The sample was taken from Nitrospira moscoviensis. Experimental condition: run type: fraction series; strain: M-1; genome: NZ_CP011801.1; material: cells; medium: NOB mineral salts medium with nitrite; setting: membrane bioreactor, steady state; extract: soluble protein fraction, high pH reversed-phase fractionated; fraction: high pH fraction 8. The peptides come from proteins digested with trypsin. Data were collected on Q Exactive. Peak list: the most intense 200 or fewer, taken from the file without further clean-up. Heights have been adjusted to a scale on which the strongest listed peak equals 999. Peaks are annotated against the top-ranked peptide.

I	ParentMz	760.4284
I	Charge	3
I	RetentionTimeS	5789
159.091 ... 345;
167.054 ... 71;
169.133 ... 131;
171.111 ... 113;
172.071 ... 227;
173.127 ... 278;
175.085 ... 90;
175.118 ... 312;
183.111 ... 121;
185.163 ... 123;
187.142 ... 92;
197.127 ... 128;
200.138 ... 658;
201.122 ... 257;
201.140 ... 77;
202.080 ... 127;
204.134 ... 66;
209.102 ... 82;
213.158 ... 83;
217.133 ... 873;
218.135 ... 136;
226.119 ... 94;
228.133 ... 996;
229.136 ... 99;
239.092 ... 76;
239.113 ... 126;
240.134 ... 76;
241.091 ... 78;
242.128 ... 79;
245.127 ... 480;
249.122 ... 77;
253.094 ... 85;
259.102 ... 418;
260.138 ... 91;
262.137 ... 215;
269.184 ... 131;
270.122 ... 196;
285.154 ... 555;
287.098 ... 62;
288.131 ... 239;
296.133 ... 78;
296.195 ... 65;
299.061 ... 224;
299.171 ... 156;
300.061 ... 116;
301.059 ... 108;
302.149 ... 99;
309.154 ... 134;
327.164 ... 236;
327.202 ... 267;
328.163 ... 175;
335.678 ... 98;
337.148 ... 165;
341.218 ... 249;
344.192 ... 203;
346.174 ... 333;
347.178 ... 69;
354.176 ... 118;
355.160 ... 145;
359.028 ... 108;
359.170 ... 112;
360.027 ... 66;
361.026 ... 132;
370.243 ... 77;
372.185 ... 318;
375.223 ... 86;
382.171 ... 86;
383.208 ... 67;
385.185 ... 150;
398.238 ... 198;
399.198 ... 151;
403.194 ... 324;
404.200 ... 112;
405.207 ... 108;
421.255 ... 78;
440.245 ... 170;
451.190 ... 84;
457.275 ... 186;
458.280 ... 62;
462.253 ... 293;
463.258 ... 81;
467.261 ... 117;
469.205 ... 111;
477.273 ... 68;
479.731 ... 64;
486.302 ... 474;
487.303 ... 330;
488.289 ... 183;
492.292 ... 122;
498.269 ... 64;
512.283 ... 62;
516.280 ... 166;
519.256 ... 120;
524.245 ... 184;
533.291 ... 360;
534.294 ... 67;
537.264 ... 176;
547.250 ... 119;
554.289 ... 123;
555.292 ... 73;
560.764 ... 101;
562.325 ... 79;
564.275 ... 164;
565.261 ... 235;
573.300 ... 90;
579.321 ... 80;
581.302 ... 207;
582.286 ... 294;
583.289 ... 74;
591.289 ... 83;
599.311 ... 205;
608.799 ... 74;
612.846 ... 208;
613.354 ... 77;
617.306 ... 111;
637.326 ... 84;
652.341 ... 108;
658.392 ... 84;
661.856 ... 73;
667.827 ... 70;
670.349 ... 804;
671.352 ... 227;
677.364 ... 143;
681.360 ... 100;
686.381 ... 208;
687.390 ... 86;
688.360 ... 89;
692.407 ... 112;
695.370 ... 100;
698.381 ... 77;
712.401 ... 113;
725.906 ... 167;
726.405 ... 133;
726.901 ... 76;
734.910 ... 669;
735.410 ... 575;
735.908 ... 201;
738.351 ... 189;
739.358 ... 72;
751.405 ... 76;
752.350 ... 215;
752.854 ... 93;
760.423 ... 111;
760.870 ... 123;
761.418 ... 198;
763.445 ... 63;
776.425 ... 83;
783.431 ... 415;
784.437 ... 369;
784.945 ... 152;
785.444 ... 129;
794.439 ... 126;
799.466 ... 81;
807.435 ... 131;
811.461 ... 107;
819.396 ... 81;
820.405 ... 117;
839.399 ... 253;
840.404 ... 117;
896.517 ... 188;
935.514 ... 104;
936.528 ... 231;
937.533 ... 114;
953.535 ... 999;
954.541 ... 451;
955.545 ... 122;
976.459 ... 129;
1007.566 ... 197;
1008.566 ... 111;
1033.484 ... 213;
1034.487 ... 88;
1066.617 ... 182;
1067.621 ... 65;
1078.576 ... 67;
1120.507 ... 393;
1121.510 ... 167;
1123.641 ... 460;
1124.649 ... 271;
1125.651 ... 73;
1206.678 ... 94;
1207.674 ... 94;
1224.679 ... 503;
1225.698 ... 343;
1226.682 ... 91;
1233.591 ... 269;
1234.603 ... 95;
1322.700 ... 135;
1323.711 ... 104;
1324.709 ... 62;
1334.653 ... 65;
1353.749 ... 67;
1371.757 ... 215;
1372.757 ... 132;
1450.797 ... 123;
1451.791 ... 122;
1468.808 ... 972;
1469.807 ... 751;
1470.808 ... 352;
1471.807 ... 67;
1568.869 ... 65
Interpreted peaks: 169.133 [int. VP-CO]; 171.111 [int. GL]; 172.071 [int. NG]; 173.127 [a2]; 183.111 [b2-H2O]; 185.163 [int. IV-CO]; 197.127 [int. VP]; 200.138 [int. LN-CO]; 201.122 [b2]; 201.140 [int. LN-CO 13C]; 202.080 [int. SN]; 209.102 [int. HA]; 213.158 [int. IV]; 217.133 [int. PF-CO]; 218.135 [int. PF-CO 13C]; 228.133 [int. LN]; 229.136 [int. LN 13C]; 241.091 [int. SNG-H2O]; 245.127 [int. PF]; 249.122 [int. FT]; 259.102 [int. SNG]; 262.137 [y2]; 285.154 [int. NGL]; 296.133 [int. HAS]; 327.164 [y6-NH3++]; 327.202 [int. NIV]; 328.163 [int. PFT-H2O]; 335.678 [y6++]; 341.218 [int. LNI]; 344.192 [a4]; 346.174 [int. PFT]; 347.178 [int. PFT 13C]; 354.176 [b4-H2O]; 355.160 [b4-NH3]; 372.185 [b4]; 375.223 [y3]; 398.238 [int. GLNI]; 399.198 [int. NGLN]; 403.194 [int. PFTG]; 404.200 [int. PFTG 13C]; 421.255 [int. GLIH]; 440.245 [y8-NH3++]; 457.275 [int. IVPF]; 458.280 [int. IVPF 13C]; 462.253 [y4]; 463.258 [y4 13C]; 467.261 [b5-H2O]; 477.273 [y9++]; 516.280 [int. PFTGI]; 533.291 [y5]; 534.294 [y5 13C]; 562.325 [y11++]; 573.300 [int. PFTGIG]; 581.302 [b6-H2O]; 582.286 [b6-NH3]; 583.289 [b6-NH3 13C]; 599.311 [b6]; 612.846 [y12++]; 652.341 [y6-H2O]; 670.349 [y6]; 671.352 [y6 13C]; 686.381 [y13++]; 695.370 [b7-NH3]; 712.401 [b7]; 725.906 [y14-H2O++]; 726.405 [y14-H2O++ 13C]; 726.901 [y14-H2O++ 13C2]; 734.910 [y14++]; 735.410 [y14++ 13C]; 735.908 [y14++ 13C2]; 760.423 [precursor+++]; 783.431 [y7]; 784.437 [y7 13C]; 785.444 [y7 13C2]; 794.439 [b8-NH3]; 811.461 [b8]; 896.517 [y8]; 953.535 [y9]; 954.541 [y9 13C]; 955.545 [y9 13C2]; 1066.617 [y10]; 1067.621 [y10 13C]; 1123.641 [y11]; 1124.649 [y11 13C]; 1125.651 [y11 13C2]; 1206.678 [y12-H2O]; 1207.674 [y12-H2O 13C]; 1224.679 [y12]; 1353.749 [y13-H2O]; 1371.757 [y13]; 1372.757 [y13 13C]; 1450.797 [y14-H2O]; 1451.791 [y14-H2O 13C]; 1468.808 [y14]; 1469.807 [y14 13C]; 1470.808 [y14 13C2]; 1471.807 [y14 13C3]
Best hit: LSNGLNIVPFTGIGLIHASLDK
Match confidence: 0.99
PTMs: none
Elemental formula: C104H171N27O30
Theoretical neutral mass: 2278.2685 Da
Bond coverage: 17 of 21
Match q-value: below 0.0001
Species: Nitrospira moscoviensis
Precursor neutral mass: 2278.263 Da